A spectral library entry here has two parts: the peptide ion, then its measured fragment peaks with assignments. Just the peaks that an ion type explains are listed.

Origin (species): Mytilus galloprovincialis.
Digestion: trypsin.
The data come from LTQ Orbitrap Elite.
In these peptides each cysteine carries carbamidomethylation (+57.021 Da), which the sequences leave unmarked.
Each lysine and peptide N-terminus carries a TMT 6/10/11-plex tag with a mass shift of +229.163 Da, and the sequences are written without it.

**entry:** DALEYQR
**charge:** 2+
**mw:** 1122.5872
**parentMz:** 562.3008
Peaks
101.070:9 imm. Q
102.054:10 imm. E
112.086:10 imm. R-NH3
136.075:52 imm. Y
158.092:9 y1-NH3
175.119:59 y1
230.170:43 cleaved tag
286.149:10 y2-NH3
345.196:32 b1
388.238:15 a2
416.234:32 b2
449.213:12 y3-NH3
466.241:24 y3
529.318:58 b3
630.364:25 a4
658.361:100 b4
708.364:11 y5
779.404:73 y6
821.420:11 b5
$$$$
P(correct): 99%

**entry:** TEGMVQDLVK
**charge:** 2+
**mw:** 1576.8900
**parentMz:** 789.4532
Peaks
230.170:100 cleaved tag
303.223:11 a1
331.218:16 b1
343.161:6 internal VQD
357.176:6 internal QDL
376.275:42 y1
432.265:8 a2
460.260:14 b2
475.345:17 y2
517.281:23 b3
588.428:46 y3
620.327:17 a4
648.321:52 b4
703.452:11 y4
719.396:11 a5
747.391:36 b5
814.488:9 y5-NH3
831.515:21 y5
875.450:16 b6
930.581:16 y6
990.477:90 b7
1103.556:27 b8
1118.636:16 y8
1202.622:18 b9
$$$$
P(correct): 99%

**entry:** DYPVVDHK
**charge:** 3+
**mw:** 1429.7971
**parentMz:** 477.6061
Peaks
110.071:38 imm. H
136.076:7 imm. Y
225.098:2 internal DH-CO
230.171:35 cleaved tag
253.093:4 internal DH
345.198:24 b1
376.276:44 y1
480.267:21 a2
508.261:100 b2
513.334:30 y2
605.314:22 b3
610.354:2 y3-H2O
628.363:21 y3
676.390:11 a4
704.384:29 b4
727.432:8 y4
826.495:2 y5
918.479:10 b6
$$$$
P(correct): 99%

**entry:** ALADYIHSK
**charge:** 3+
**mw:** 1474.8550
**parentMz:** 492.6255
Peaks
110.071:56 imm. H
136.076:25 imm. Y
230.170:68 cleaved tag
376.275:20 y1
414.292:23 b2
463.308:38 y2
485.330:11 b3
600.356:100 b4
735.423:15 a5
763.420:29 b5
1157.648:7 y8-H2O
$$$$
P(correct): 98%

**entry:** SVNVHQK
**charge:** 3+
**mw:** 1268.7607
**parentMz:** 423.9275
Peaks
110.071:100 imm. H
230.170:57 cleaved tag
266.125:4 internal HQ
317.202:11 b1
376.275:51 y1
388.276:6 a2
416.271:26 b2
486.324:8 y2-H2O
487.306:16 y2-NH3
502.318:18 a3
504.334:56 y2
530.313:98 b3
601.387:36 a4
629.382:32 b4
641.394:15 y3
766.439:4 b5
$$$$
P(correct): 99%

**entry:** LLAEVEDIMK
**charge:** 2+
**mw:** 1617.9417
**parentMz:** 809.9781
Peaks
230.170:100 cleaved tag
343.254:47 b1
456.338:34 b2
507.314:37 y2
527.369:29 b3
620.400:33 y3
656.420:32 b4
864.462:48 y5
884.525:40 b6
1276.700:76 y9
$$$$
P(correct): 99%